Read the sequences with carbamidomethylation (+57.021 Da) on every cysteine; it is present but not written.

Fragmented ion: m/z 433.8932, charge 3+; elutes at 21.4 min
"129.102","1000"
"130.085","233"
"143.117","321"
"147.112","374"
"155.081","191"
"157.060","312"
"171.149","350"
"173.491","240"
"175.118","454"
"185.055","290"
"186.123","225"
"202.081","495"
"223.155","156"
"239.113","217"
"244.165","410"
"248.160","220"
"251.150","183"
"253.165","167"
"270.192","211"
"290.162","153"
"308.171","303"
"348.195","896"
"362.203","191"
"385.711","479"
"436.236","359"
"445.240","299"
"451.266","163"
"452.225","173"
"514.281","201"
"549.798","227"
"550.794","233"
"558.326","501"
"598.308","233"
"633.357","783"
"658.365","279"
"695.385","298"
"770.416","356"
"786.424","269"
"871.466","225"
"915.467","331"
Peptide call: SNAGVTHGTINTK, 0.99
Modified residues: none
Formula: C53H90N18O20
Monoisotopic mass: 1298.6579 Da
Precursor mass error: -0.1 ppm
Share of listed intensity explained: 49%
Backbone bonds with an ion: 8 of 12
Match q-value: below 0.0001
From protein: Nuclear factor NF-kappa-B p105 subunit (Nfkb1, P25799)
Protein positions: 424-436
Taxon: Mus musculus
Precursor neutral mass: 1298.658 Da
Order not fixed by the main ion series: S1-N2, G4-V5, G8-I10
Assignments:
* 129.102 = y1-H2O
* 130.085 = y1-NH3
* 147.112 = y1
* 185.055 = b2-NH3
* 202.081 = b2
* 239.113 = TH internal
* 248.160 = y2
* 362.203 = y3
* 385.711 = y7++
* 436.236 = y8++
* 514.281 = y10++
* 549.798 = y11++
* 558.326 = y5-H2O
* 598.308 = y12-NH3++
* 633.357 = y6
* 770.416 = y7
* 871.466 = y8

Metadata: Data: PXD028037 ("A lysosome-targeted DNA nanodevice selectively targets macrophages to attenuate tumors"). The sample originates from Mus musculus. Cells lysed in 4% sodium deoxycholate, reduced with DTT, alkylated with iodoacetamide, trypsin digested overnight, SDC removed by TFA precipitation, desalted on Oasis HLB µElution plate; LC-MS/MS on Orbitrap Fusion Lumos. Protease used: trypsin. The instrument was Orbitrap Fusion Lumos, and the fragmentation method was HCD.